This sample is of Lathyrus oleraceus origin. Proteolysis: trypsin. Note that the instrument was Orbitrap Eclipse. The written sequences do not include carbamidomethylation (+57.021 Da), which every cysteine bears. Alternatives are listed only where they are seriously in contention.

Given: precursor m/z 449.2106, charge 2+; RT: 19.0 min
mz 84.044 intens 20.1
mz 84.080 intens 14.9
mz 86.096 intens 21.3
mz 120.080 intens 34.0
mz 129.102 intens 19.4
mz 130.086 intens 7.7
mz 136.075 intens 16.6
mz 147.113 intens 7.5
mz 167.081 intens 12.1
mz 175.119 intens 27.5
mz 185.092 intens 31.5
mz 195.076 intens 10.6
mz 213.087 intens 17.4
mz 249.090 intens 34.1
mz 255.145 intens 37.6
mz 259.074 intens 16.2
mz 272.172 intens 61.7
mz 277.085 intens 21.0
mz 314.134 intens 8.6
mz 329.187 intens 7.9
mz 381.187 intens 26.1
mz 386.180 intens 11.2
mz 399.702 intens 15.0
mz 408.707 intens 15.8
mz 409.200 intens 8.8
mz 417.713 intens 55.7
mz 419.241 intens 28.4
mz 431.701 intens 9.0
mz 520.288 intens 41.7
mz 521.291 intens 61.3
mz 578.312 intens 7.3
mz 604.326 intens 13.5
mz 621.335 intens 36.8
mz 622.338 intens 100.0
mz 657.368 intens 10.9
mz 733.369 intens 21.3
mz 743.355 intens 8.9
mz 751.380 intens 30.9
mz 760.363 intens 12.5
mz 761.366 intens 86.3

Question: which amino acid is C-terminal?
R, arginine.

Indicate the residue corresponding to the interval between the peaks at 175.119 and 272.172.
Spacing 97.053 -> proline (P), residue mass 97.053.

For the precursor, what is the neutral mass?
Multiplying (m/z − 1.00728) by 2 gives a neutral mass of 896.407 Da.

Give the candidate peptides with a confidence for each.
* M(ox)ETTFPR (confident)

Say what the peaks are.
m/z 175.119: y_1
m/z 272.172: y_2
m/z 419.241: y_3
m/z 520.288: y_4
m/z 621.335: y_5
m/z 277.085: b_2
m/z 255.145: y_2-NH3
m/z 213.087: b_2-CH4SO
m/z 259.074: b_2-H2O
m/z 314.134: b_3-CH4SO
m/z 249.090: a_2
m/z 84.044: Imm-E-H2O
m/z 120.080: Imm-F

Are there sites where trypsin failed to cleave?
No.

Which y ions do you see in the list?
y1, y2, y3, y4 and y5.

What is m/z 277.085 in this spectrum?
The ion at m/z 277.085 is b_2, corresponding to the first 2 residues (ME), charge 1+.

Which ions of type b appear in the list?
b2.